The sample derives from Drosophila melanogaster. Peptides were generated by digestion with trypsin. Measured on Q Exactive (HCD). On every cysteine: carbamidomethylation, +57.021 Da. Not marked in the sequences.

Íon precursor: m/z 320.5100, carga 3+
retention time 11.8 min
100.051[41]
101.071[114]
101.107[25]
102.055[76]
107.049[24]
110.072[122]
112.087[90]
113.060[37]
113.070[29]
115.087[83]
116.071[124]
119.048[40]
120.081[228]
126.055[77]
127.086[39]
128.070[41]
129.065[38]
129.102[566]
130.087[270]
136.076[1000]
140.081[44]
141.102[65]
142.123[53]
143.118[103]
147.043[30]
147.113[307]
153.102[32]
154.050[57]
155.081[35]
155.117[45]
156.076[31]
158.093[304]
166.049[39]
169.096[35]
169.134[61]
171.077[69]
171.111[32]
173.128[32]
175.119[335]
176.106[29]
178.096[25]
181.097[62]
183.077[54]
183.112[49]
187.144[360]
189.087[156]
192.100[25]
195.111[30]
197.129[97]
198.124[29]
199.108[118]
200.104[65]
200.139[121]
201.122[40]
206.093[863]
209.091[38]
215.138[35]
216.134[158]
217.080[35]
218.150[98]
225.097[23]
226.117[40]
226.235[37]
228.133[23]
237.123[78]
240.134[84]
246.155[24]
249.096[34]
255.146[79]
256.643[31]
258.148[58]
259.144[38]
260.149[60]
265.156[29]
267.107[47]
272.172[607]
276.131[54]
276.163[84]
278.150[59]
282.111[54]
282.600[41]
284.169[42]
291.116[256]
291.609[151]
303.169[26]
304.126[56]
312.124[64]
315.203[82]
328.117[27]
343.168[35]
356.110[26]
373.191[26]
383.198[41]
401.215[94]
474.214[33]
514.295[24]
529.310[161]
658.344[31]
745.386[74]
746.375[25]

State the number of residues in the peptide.
Residues: 8.

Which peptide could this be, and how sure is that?
TISEKEPR
ID confidence: 99%
Runners-up: none

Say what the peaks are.
101.11 is imm(K), 102.06 is imm(E), 112.09 is imm(R-NH3), 158.09 is y1-NH3, 175.12 is y1, 187.14 is a2, 197.13 is b2-H2O, 215.14 is b2, 255.15 is y2-NH3, 256.64 is y4-NH3²⁺, 265.16 is y4²⁺, 272.17 is y2, 373.19 is y6²⁺, 383.20 is y3-H2O, 401.22 is y3, 529.31 is y4, 658.34 is y5, 745.39 is y6

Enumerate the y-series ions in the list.
y1, y2, y3, y4, y5 and y6.

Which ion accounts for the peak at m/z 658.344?
It is y5 at m/z 658.344: the last 5 residues (EKEPR), charge 1+.